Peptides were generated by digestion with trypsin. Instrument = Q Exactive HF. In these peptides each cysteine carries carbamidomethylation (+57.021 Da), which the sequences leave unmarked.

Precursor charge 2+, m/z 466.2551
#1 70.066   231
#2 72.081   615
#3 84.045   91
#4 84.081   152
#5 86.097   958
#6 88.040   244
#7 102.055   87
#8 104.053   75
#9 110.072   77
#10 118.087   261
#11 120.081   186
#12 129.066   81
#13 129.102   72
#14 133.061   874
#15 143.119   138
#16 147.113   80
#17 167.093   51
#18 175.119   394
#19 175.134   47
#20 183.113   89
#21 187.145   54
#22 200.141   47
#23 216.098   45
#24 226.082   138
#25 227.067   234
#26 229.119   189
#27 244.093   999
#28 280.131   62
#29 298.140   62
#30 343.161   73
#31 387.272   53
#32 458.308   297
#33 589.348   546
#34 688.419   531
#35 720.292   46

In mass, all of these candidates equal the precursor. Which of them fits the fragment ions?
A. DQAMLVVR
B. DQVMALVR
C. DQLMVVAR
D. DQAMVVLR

Option B: DQVMALVR. Looking at matched b and y ions, we get 3 for A, 7 for B, 3 for C and 4 for D.

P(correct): 99%
Labelled peaks: {"Imm-V": 72.081, "Imm-Q-17": 84.045, "Imm-L/I": 86.097, "a1": 88.040, "Imm-M": 104.053, "y1": 175.119, "a2": 216.098, "b2-18": 226.082, "b2-17": 227.067, "b2": 244.093, "b3": 343.161, "y3": 387.272, "y4": 458.308, "y5": 589.348, "y6": 688.419}